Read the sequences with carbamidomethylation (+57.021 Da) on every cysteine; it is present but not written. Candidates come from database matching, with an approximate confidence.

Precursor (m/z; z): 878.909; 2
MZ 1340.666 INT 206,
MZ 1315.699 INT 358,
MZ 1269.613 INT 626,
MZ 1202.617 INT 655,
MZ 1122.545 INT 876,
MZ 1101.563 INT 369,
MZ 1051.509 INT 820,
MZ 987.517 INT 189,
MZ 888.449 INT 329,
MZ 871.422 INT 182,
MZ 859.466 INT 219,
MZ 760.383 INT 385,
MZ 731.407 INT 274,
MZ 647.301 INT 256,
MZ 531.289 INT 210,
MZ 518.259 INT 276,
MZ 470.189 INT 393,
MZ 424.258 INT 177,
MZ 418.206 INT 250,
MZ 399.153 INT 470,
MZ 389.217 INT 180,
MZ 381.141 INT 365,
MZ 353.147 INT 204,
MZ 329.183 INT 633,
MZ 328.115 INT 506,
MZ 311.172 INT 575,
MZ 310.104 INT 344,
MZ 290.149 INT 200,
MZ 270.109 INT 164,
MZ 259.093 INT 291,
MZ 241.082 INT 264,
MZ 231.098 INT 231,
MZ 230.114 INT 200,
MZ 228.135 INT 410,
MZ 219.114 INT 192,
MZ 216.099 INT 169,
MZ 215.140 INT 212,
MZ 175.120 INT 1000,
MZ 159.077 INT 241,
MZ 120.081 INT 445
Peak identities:
  120.081 immonium F
  159.077 int. SA
  175.120 y1
  219.114 int. AF
  230.114 int. SAA
  231.098 a2
  241.082 b2-H2O
  259.093 b2
  290.149 y2
  328.115 b3-H2O
  389.217 y3
  399.153 b4-H2O
  470.189 b5-H2O
  518.259 y4
  647.301 y5
  760.383 y6
  871.422 y7-NH3
  888.449 y7
  1051.509 y8
  1122.545 y9
  1269.613 y10
  1340.666 y11
Proposed peptide: EESAAFAYQLEEVDR
Certainty: very strong, 99%
Lower-ranked matches: none
PTMs: none | Molecular formula: C76H113N19O29 | Theoretical neutral mass: 1755.7952 Da | Explained intensity: 60% | Cleavages seen: 12 of 14 | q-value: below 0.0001 | Protein match: Uncharacterized protein (NCU00541, V5IQL3) | Position in protein: 43-57 | Taxon: Neurospora crassa | Observed mass: 1755.803 Da | Order not shown by the fragments: S3-A4

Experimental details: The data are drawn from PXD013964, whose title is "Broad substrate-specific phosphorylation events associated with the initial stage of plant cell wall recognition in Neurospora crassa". Sample from Neurospora crassa. Sample details: strain: FGSC 2489; genotype: wild type; medium: Vogel's salts, pre-grown on 2% sucrose; treatment: D-xylose; dose: 2 mM; time: 2 minute. Protein digestion was performed with trypsin. What were the spectra measured on? Q Exactive.